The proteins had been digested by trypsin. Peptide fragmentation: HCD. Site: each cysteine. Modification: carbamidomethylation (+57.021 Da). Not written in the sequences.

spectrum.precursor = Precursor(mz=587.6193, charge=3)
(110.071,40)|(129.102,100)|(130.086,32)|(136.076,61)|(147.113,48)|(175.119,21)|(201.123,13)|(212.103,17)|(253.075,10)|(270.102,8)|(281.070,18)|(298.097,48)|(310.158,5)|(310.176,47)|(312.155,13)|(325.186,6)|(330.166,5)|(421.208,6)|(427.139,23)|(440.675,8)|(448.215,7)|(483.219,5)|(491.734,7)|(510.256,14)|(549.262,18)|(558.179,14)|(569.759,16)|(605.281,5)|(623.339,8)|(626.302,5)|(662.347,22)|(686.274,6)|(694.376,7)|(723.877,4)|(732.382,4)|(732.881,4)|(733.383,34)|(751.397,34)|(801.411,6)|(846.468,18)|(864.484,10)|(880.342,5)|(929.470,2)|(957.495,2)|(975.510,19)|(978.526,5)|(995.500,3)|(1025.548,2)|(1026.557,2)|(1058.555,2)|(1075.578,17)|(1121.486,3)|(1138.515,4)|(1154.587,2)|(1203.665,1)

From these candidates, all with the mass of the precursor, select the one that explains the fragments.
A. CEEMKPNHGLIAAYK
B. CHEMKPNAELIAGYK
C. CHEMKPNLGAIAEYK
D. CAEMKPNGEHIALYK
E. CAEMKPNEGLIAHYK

The answer is C, CHEMKPNLGAIAEYK. b and y ions with a match: 2 for A, 11 for B, 18 for C, 2 for D and 2 for E.

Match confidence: 99%
Fragment annotation: 110.071: Imm-H | 129.102: y1-18 | 130.086: y1-17 | 136.076: Imm-Y | 147.113: y1 | 212.103: internal PN | 270.102: a2 | 298.097: b2 | 310.176: y2 | 325.186: internal PNL | 421.208: y3-18 | 427.139: b3 | 440.675: b7-17^2+ | 510.256: y4 | 558.179: b4 | 569.759: b10^2+ | 623.339: y5 | 626.302: b11^2+ | 686.274: b5 | 694.376: y6 | 732.382: y13^2+ | 732.881: y13^2+ iso1 | 733.383: y7-18 | 751.397: y7 | 846.468: y8-18 | 864.484: y8 | 880.342: b7-17 | 978.526: y9 | 1058.555: y10-17 | 1075.578: y10 | 1121.486: b10-17 | 1138.515: b10 | 1203.665: y11